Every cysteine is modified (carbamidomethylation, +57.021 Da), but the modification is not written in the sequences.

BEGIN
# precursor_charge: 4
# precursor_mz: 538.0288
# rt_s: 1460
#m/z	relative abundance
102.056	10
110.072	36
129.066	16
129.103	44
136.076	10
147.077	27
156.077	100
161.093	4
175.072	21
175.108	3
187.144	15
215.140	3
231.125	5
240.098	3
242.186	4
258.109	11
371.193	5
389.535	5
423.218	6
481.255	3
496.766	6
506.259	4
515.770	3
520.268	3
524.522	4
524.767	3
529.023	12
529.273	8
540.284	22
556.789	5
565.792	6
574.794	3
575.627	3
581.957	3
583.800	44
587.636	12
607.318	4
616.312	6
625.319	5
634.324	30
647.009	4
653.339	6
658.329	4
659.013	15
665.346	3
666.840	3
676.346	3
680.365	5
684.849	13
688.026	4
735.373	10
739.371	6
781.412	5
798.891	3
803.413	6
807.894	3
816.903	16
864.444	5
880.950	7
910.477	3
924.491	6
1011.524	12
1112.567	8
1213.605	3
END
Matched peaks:
156.077,y1 +H
496.766,y8^2
540.284,y9^2 +S
583.800,y10^2 +S
389.535,y10^3
634.324,y11^2 +T
423.218,y11^3
684.849,y12^2 +T
735.373,y13^2 +T
816.903,y14^2 +Y
880.950,y15^2 +K
587.636,y15^3
659.013,y17^3 +TI
688.026,y18^3 +S
175.072,b2 +SS
680.365,b6
781.412,b7 +T
665.346,b18^3
574.794,y10-H2O^2
807.894,y14-H2O^2
258.109,b3-H2O
371.193,b4-H2O
864.444,b8-H2O
147.077,a2
187.144,internal-TI-CO
215.140,internal-TI
242.186,internal-IK
110.072,H immonium
136.076,Y immonium
Suggested sequence: SSTIKYTTTSSSSRKSYKH
Reliability: firm
Runners-up: none
Modified residues: none | Bond coverage: 11 of 18 | Measured neutral mass: 2148.086 Da | Order taken from the database: T3-I4, S12-K18

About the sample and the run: The biological source of the sample is Homo sapiens. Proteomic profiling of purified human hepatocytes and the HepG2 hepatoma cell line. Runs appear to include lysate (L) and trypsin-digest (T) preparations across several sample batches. The sample: method: Q Exactive, LC-MS/MS. Fragmentation by HCD.